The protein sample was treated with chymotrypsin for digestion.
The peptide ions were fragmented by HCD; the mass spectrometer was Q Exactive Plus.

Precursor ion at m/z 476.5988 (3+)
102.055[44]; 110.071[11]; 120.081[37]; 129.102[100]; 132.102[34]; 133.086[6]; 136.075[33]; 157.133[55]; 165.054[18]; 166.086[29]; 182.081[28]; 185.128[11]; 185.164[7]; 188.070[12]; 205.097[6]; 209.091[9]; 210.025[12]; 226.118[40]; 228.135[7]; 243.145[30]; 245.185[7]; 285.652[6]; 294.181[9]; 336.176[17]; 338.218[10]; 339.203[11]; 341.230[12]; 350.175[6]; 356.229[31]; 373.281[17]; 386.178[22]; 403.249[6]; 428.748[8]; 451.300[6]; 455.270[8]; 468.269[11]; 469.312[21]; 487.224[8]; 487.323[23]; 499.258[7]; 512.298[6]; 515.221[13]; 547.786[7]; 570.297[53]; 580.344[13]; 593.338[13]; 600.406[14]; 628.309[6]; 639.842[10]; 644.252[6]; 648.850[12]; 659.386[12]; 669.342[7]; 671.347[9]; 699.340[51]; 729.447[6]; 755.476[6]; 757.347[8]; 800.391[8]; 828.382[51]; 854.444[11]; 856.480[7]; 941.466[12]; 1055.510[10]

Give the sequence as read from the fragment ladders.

Taking the precursor at m/z 476.5988 with its charge of 3+, we get a neutral mass of 1426.775 Da.

y series read C-terminus first; origin at water plus a proton (19.018):
y1 132.102: +113.084 = L/I
y2 245.185: +113.083 = L/I
y3 373.281: +128.096 = K
y4 487.323: +114.042 = N
y5 600.406: +113.083 = L/I
y6 729.447: +129.041 = E
How far from the last y ion to MH+? 698.33 = an unread stretch

b ions in order from the N-terminus, measured from a proton (1.007):
b2 185.128: +184.121 = maybe A + L/I; order not shown
b3 341.230: +156.102 = R
b4 455.270: +114.040 = N
b5 570.297: +115.027 = D
b6 699.340: +129.043 = E
b7 828.382: +129.042 = E
b8 941.466: +113.084 = L/I
b9 1055.510: +114.044 = N
MH+ - H2O - last b ion: 354.26 = an unread stretch

The steps fix [gap 184.121]RNDEELNKLL, where a mass stands for residues that they leave open. Any L could be I.

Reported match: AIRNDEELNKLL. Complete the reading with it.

AI accounts for the 184.121 gap (calc. 184.121).
Its calculated mass is 1426.778 Da, and the precursor gives 1426.775.

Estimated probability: 0.99
Peaks accounted for: 102.055 -> Imm-E, 132.102 -> y1, 157.133 -> a2, 185.128 -> b2, 245.185 -> y2, 285.652 -> b5++, 341.230 -> b3, 350.175 -> b6++, 356.229 -> int LNK, 373.281 -> y3, 386.178 -> int RND, 455.270 -> b4, 469.312 -> y4-H2O, 487.323 -> y4, 499.258 -> int IRND, 515.221 -> int RNDE, 570.297 -> b5, 600.406 -> y5, 639.842 -> b11-H2O++, 648.850 -> b11++, 671.347 -> a6, 699.340 -> b6, 729.447 -> y6, 800.391 -> a7, 828.382 -> b7, 941.466 -> b8, 1055.510 -> b9